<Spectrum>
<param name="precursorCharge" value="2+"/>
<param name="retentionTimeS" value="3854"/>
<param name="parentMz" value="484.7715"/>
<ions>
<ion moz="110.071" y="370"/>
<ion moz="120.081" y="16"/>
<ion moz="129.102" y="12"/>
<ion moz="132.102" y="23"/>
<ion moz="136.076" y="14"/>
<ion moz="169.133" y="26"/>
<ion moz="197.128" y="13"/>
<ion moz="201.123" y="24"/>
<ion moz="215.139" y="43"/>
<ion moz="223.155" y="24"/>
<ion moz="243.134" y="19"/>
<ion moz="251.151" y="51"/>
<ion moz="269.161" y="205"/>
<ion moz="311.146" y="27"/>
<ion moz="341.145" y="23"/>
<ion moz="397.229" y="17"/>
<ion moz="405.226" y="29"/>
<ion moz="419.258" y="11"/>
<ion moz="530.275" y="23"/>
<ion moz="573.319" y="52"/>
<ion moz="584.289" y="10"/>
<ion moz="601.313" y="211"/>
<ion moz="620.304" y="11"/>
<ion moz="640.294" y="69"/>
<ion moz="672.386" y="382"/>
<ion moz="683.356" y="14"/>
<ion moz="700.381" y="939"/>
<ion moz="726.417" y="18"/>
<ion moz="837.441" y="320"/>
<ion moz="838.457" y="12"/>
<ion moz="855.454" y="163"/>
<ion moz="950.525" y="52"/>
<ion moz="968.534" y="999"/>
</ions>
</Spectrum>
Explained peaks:
y(1) 132.102
y(2) 269.161
b(4) 530.275
b(5) 601.313
b(6) 700.381
b(7) 837.441
y(2)-H2O 251.151
b(5)-NH3 584.289
b(6)-NH3 683.356
a(5) 573.319
a(6) 672.386
precursor 968.534
int EL-CO 215.139
int EL 243.134
imm(H) 110.071
Proposed peptide: RELMAVHL
ID confidence: near certain
PTMs: none
Calculated mass: 967.5273 Da
Mass error: +1.2 ppm
Protein match: Proline-rich nuclear receptor coactivator 1 (PNRC1, Q12796)
Location: 312-319
Neutral mass: 967.528 Da

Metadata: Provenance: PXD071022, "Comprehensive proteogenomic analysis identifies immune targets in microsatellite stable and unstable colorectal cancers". Sample: Homo sapiens. The sample: material: primary tumor tissue (large intestine); clinical group: colorectal adenocarcinoma; extract: HLA class I peptides (W6/32 immunoprecipitation). The spectra come from peptides that were not subjected to protease digestion. Data acquired on Orbitrap Ascend.